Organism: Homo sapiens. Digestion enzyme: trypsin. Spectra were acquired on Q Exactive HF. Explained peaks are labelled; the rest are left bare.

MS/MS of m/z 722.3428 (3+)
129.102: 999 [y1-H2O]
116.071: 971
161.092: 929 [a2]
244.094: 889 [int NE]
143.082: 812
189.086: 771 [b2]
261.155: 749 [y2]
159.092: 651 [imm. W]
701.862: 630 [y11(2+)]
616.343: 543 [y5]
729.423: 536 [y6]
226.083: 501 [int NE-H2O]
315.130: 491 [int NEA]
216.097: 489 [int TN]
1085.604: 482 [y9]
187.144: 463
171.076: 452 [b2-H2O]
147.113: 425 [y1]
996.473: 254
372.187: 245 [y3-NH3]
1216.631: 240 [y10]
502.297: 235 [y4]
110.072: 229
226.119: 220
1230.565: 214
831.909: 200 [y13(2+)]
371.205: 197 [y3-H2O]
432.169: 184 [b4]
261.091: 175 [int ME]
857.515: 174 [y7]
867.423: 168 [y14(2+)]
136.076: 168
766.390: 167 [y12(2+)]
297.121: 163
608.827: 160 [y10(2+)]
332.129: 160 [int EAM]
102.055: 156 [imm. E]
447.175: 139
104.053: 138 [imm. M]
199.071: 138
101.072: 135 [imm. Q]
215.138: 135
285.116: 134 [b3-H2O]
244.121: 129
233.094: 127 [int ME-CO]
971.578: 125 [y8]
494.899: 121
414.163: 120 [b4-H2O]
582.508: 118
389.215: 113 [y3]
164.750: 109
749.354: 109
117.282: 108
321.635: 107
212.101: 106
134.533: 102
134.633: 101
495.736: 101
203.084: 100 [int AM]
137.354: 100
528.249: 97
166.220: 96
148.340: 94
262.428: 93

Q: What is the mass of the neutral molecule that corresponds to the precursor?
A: The expression (m/z − 1.00728) × 3 evaluates to 2164.007 Da.

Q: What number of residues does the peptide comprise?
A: It has 18 residues.

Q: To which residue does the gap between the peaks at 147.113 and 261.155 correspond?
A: The gap equals 114.042 and corresponds to asparagine (N), which has a residue mass of 114.043.

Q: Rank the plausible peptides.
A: STNEAMEWMNNKLNLQNK - confident